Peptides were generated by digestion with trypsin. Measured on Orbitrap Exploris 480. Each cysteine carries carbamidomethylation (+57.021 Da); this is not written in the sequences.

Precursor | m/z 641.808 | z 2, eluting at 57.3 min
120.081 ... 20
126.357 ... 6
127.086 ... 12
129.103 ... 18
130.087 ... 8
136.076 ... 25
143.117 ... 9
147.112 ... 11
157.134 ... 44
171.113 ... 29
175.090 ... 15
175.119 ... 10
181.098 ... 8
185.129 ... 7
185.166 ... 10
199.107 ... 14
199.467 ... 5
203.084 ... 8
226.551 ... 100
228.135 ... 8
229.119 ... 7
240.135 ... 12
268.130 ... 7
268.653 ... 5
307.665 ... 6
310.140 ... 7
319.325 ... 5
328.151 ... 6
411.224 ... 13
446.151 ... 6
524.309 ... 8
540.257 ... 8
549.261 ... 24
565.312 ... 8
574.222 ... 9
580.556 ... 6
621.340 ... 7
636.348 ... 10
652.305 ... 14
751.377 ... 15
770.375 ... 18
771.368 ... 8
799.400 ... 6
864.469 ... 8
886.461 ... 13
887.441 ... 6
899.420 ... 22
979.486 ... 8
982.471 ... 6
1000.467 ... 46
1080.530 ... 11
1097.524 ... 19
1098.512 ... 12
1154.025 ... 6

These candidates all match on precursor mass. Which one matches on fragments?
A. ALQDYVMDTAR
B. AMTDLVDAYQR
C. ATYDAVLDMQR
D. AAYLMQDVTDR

B, which is AMTDLVDAYQR.

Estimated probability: 99%
Marked peaks: 175.119 [y1] | 652.305 [y5] | 751.377 [y6] | 864.469 [y7] | 979.486 [y8] | 1080.530 [y9] | 203.084 [b2] | 175.090 [a2] | 136.076 [immonium Y]
Likely interfering peptide: AIPTEMDLTYK, charge 2, m/z 641.32; its peaks: 147.112 [y1] | 185.129 [b2] | 411.224 [y3] | 524.309 [y4] | 770.375 [y6] | 899.420 [y7] | 1000.467 [y8] | 1097.524 [y9]